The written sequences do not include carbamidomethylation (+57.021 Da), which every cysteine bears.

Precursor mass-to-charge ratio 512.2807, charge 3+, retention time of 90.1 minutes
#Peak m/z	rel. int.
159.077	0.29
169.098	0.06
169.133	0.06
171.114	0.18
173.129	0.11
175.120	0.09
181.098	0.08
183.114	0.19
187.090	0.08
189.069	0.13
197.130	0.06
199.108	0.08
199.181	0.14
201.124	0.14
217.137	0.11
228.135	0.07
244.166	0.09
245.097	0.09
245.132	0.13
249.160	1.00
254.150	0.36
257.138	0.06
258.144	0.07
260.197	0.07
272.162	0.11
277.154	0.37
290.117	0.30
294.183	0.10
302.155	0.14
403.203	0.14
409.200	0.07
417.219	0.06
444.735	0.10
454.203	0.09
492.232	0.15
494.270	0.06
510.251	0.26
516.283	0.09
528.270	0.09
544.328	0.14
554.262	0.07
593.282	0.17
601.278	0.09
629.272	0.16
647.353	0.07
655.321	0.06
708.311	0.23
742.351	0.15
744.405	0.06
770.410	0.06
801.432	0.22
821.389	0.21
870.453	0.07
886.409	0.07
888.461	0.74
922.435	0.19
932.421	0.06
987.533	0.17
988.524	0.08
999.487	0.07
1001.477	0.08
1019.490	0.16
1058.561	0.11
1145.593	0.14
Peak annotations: {"249.160": "a2", "254.150": "internal LSA-H2O", "258.144": "internal SAV", "260.197": "y2", "272.162": "internal LSA", "277.154": "b2", "444.735": "y8++", "494.270": "y9++", "544.328": "y4", "744.405": "y6", "801.432": "y7", "870.453": "y8-H2O", "888.461": "y8", "987.533": "y9", "1058.561": "y10", "1145.593": "y11"}
Best candidate: LYLSAVSGAEHFLK [99%]
Formula: C72H111N17O20
Theoretical neutral mass: 1533.8191 Da
Bond coverage: 9 of 13
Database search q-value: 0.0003
Taxon: Bombyx mori
Order not shown by the fragments: L1-Y2, A9-E10, H11-F12, L13-K14

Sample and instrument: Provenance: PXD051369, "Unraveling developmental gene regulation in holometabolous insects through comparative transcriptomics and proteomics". Sample organism: Bombyx mori. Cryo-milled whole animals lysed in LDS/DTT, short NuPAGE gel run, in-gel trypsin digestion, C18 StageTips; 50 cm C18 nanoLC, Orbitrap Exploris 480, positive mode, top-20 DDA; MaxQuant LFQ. Recorded for this sample: material: whole animal; time: pupa, day 3 post-pupation; stage: pupa. Digestion was done with trypsin. Mass spectrometer Orbitrap Exploris 480, fragmentation HCD.